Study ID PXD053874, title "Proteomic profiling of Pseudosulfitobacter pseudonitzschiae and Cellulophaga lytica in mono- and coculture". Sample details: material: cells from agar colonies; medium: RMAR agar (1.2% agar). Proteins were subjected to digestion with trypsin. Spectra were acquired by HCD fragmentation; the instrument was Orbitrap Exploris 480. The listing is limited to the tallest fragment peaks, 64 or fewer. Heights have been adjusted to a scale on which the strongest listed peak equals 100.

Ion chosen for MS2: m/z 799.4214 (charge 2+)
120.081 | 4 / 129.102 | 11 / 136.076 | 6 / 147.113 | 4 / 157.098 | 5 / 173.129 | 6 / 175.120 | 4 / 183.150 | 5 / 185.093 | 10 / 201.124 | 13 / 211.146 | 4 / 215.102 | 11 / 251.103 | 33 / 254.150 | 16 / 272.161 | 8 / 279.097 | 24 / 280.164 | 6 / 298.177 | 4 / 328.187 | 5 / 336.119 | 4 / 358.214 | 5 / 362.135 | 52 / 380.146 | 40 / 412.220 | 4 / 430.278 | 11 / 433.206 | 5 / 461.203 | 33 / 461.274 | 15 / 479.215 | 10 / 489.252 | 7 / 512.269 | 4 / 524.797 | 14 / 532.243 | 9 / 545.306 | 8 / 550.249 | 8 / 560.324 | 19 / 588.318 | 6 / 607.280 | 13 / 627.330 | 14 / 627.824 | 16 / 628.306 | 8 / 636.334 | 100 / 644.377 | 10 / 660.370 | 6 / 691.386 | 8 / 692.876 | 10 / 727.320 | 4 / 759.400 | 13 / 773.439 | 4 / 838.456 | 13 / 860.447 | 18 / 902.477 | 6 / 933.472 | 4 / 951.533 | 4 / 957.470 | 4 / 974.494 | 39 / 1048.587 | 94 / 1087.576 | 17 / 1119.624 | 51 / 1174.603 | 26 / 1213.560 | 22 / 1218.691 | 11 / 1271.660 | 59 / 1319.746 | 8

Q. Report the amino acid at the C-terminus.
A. Lysine (K)

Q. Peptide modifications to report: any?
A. No, there is none to report.

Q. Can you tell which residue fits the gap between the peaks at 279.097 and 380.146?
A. The step is 101.049; threonine (T) has residue mass 101.048 and matches it.

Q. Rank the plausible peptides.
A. DYTVAPIFMVGKEK (99%)

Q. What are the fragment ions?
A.
120.081: imm. F
129.102: y1-H2O
136.076: imm. Y
147.113: y1
157.098: VG internal
173.129: TV-CO internal
183.150: PI-CO internal
201.124: TV internal
211.146: PI internal
251.103: a2
254.150: TVA-H2O internal
272.161: TVA internal
279.097: b2
358.214: PIF internal
362.135: b3-H2O
380.146: b3
461.203: b4-H2O
461.274: y4
479.215: b4
489.252: PIFM internal
524.797: y9++
532.243: b5-H2O
550.249: b5
560.324: y10++
588.318: PIFMV internal
660.370: y12++
691.386: y6
838.456: y7
951.533: y8
1048.587: y9
1119.624: y10
1218.691: y11
1319.746: y12

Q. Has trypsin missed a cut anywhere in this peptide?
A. 1; cleavage was missed after K12.

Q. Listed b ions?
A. b2, b3, b4 and b5.

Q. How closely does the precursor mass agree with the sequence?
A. The theoretical value, m/z 799.4184, yields a relative error of +3.8 ppm.